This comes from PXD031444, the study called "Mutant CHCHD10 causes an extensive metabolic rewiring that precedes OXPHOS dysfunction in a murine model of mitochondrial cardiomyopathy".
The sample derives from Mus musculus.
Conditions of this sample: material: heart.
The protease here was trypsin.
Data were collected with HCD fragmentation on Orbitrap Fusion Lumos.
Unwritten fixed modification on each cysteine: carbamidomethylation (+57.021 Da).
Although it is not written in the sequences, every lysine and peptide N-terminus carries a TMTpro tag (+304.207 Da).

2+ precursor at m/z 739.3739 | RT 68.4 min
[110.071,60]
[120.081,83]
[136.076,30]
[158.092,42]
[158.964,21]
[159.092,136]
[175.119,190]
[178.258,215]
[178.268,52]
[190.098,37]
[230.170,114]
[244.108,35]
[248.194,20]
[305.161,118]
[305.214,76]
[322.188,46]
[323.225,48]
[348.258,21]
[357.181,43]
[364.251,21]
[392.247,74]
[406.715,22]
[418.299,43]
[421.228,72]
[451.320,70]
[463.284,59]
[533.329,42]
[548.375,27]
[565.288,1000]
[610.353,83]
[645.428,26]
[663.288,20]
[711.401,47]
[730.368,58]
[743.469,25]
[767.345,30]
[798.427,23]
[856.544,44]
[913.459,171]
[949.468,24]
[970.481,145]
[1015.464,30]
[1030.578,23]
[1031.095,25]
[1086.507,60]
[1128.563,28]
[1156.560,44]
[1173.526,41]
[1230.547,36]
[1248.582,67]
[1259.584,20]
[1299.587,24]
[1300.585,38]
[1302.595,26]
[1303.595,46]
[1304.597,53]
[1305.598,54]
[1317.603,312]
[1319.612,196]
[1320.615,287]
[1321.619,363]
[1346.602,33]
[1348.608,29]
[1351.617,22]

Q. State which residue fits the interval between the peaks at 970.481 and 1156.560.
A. The separation is 186.079, consistent with tryptophan (W) at residue mass 186.079.

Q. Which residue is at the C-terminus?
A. It is arginine (R).

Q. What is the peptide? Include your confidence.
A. SAFTSDGWFR (prob. 0.99)

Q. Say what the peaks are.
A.
y1 +R: 175.12
y2 +F: 322.19
y4 +GW: 565.29
y6 +SD: 767.35
y8 +FT: 1015.46
y9 +A: 1086.51
b1 +S: 392.25
b2 +A: 463.28
b3 +F: 610.35
b4 +T: 711.40
b5 +S: 798.43
b6 +D: 913.46
b7 +G: 970.48
b8 +W: 1156.56
y1-NH3: 158.09
y2-NH3: 305.16
y5-NH3: 663.29
a1: 364.25
a8: 1128.56
precursor-H2O++: 730.37
internal GW: 244.11
immonium F: 120.08
immonium W: 159.09
tag ion: 305.21

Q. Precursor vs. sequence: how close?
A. Error in ppm: +0.7 (calculated m/z 739.3734).

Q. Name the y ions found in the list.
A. y1, y2, y4, y6, y8 and y9.

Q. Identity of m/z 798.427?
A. The identity of the m/z 798.427 peak is b5: the first 5 residues (SAFTS), charge 1+.